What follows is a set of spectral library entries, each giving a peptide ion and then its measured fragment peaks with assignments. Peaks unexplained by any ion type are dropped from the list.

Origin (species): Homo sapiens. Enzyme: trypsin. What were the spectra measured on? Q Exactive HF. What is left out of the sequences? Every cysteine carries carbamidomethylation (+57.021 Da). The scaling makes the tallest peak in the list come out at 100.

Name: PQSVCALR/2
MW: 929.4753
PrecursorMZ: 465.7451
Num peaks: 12
70.066 100 immonium P
72.081 8 immonium V
86.097 24 immonium L/I
175.119 18 y1
198.123 14 a2
226.118 33 b2
359.238 6 y3
519.268 17 y4
618.340 7 y5
705.369 44 y6
816.396 7 y7-NH3
833.422 5 y7
Estimated probability: 0.99

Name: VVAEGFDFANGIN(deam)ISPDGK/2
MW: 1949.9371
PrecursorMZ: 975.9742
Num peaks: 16
171.149 49 a2
187.108 21 y2-NH3
199.144 42 b2
204.135 24 y2
258.109 21 int(AEG)
270.181 28 b3
416.214 85 y4
503.246 100 y5
616.329 26 y6
731.357 49 y7
901.457 22 y9
1015.505 42 y10
1086.540 48 y11
1233.606 31 y12
1348.644 43 y13
1552.729 32 y15
Estimated probability: 0.99